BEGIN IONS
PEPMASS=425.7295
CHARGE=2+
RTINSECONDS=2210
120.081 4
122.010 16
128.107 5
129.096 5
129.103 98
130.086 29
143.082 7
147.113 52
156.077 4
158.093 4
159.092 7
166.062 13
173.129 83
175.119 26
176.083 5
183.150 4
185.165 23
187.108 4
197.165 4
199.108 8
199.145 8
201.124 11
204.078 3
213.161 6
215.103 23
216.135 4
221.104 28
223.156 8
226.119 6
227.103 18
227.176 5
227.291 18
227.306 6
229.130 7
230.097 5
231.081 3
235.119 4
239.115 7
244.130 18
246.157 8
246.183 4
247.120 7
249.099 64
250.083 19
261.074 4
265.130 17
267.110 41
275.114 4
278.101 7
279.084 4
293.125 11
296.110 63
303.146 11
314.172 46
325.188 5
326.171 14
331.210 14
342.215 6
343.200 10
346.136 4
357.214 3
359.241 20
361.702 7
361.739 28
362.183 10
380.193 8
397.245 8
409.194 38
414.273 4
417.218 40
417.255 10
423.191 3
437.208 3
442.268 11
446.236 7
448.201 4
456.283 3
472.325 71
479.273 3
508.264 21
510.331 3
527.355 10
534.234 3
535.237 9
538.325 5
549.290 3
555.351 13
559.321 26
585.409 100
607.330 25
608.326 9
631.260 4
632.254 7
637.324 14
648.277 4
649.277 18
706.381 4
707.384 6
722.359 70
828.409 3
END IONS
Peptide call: KDVVLC[Methylthio]K [0.99]
Elemental formula: C36H67N9O10S2 | Monoisotopic mass: 849.4452 Da | Order not shown by the fragments: none
Interpreted peaks:
y1-H2O: 129.10
y1-NH3: 130.09
y1: 147.11
a2: 216.14
b2-H2O: 226.12
b2-NH3: 227.10
b2: 244.13
y2-H2O: 278.10
y2-NH3: 279.08
y2: 296.11
internal DVV: 314.17
b3-H2O: 325.19
b3-NH3: 326.17
b3: 343.20
y3: 409.19
a4: 414.27
parent-NH3²⁺: 417.22
b4: 442.27
y4: 508.26
a5: 527.36
b5-NH3: 538.33
b5: 555.35
y5: 607.33
y6: 722.36

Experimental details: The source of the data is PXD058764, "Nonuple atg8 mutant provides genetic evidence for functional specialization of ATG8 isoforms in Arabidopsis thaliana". The sample was prepared from Arabidopsis thaliana. Recorded for this sample: strain: Col-0; material: seedlings, 7-day-old; extract: streptavidin pull-down of biotinylated proteins, on-bead trypsin digest. Enzyme: trypsin. How were the spectra acquired? On Orbitrap Exploris 480, using HCD.